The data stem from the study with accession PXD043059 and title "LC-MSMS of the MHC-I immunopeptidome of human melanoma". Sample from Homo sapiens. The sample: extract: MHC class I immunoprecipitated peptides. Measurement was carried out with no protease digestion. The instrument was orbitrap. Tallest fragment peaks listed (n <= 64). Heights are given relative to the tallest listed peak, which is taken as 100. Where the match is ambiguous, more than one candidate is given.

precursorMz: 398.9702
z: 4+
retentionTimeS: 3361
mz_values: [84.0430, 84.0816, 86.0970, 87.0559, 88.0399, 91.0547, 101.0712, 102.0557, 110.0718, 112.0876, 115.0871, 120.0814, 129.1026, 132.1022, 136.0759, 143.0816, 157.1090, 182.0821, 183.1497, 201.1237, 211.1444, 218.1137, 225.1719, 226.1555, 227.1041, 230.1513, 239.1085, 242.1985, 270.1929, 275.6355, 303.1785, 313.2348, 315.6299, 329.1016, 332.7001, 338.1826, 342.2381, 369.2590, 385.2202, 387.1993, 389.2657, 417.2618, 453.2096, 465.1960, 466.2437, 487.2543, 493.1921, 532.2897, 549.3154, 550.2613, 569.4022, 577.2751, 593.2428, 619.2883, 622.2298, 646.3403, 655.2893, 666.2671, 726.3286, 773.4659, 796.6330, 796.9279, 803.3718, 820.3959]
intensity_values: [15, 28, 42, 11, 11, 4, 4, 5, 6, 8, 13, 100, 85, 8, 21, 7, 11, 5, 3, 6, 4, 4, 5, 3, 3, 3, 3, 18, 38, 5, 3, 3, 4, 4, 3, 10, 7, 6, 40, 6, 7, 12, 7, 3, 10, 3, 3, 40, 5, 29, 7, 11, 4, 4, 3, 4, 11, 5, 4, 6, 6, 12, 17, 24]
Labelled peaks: 120.0814 -> immonium F, 86.0970 -> immonium L/I, 532.2897 -> b4, 270.1929 -> b2, 84.0816 -> immonium K-17, 820.3959 -> y6, 136.0759 -> immonium Y, 242.1985 -> a2, 803.3718 -> y6-17, 796.9279 -> prec^2+, 417.2618 -> b3, 577.2751 -> y4-17, 88.0399 -> immonium D, 466.2437 -> y3, 338.1826 -> y2, 112.0876 -> immonium R-17, 389.2657 -> a3, 773.4659 -> b6, 102.0557 -> immonium E, 182.0821 -> y1, 101.0712 -> immonium Q, 227.1041 -> int. PE, 226.1555 -> int. KP
Likeliest peptide: RLFDIKPEQQRY
Estimated confidence: 0.99
PTMs: none; Formula: C72H113N21O20; Explained intensity: 54%; Cleavages seen: 7 of 11; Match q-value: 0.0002; Protein: Ribonuclease P protein subunit p29 (POP4, O95707); Taxon: Homo sapiens; Neutral mass: 1591.852 Da